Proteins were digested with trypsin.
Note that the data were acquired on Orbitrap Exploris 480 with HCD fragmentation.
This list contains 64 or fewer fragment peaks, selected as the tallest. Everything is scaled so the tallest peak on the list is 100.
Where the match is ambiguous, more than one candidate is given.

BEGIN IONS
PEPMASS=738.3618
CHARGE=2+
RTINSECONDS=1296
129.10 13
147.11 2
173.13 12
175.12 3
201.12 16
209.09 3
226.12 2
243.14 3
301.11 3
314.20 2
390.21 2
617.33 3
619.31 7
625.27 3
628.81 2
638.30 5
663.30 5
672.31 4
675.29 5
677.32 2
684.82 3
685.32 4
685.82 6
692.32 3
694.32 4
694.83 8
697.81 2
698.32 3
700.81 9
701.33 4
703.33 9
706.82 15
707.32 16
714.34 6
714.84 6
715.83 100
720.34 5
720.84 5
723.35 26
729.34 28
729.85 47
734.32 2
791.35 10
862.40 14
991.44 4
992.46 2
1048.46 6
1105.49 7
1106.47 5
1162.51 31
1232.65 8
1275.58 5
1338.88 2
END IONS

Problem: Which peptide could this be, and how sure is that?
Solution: {"SLIGGGEAGDSAAGGTR": "probable"}

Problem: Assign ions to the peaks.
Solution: 729.85: prec-NH3²⁺, 1162.51: y14, 729.34: prec-H2O²⁺, 201.12: b2, 862.40: y10, 173.13: a2, 791.35: y9, 694.83: y16²⁺, 619.31: y7, 1105.49: y13, 685.82: y16-H2O²⁺, 1048.46: y12, 638.30: y15²⁺, 1275.58: y15, 991.44: y11, 301.11: int. GGGE, 175.12: y1, 390.21: y4, 314.20: b3, 734.32: y8

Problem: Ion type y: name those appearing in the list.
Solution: y1, y4, y7, y8, y9, y10, y11, y12, y13, y14, y15 and y16.